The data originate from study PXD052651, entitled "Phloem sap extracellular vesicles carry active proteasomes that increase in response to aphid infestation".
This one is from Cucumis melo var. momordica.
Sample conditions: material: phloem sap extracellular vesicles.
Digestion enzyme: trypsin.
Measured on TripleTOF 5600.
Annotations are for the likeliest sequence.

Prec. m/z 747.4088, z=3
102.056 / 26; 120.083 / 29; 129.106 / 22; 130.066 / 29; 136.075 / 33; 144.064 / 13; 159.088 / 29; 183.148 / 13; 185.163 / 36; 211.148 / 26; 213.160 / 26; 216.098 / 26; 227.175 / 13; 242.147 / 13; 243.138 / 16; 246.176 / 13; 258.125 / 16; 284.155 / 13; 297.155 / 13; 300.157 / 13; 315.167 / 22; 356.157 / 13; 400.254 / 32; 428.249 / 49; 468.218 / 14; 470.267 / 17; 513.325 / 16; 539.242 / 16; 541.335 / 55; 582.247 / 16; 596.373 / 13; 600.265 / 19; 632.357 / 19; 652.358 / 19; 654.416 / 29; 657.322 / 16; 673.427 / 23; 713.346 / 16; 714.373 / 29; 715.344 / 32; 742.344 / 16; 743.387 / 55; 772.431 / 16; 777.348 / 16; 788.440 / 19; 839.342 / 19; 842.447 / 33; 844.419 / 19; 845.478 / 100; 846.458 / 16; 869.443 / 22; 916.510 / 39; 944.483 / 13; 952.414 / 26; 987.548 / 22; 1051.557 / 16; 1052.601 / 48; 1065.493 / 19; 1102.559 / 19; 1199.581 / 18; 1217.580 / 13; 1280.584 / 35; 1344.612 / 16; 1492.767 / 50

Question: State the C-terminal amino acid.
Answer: Lysine, symbol K.

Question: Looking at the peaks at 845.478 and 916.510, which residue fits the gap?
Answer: That is a gap of 71.032, so it matches alanine (A) (residue mass 71.037).

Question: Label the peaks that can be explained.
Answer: 673.427 (y7); 788.440 (y8 +D); 845.478 (y9 +G); 916.510 (y10 +A); 987.548 (y11 +A); 1102.559 (y12 +D); 1217.580 (y13 +D); 315.167 (b3 +LSN); 428.249 (b4 +I); 541.335 (b5 +I); 654.416 (b6 +I); 1199.581 (y13-H2O); 657.322 (y14-NH3(2+)); 297.155 (b3-H2O); 400.254 (a4)

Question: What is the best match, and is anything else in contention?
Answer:
1. LSNIIIQQLDDAAGDVSGLAVK [99%]

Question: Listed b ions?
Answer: b3, b4, b5 and b6.

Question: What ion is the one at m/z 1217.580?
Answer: The ion observed at m/z 1217.580 is y13. It represents the last 13 residues (DDAAGDVSGLAVK), charge 1+.

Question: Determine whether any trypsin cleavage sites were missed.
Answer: No missed sites.

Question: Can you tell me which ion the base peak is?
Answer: m/z 845.478, ion y9, the last 9 residues (GDVSGLAVK), charge 1+.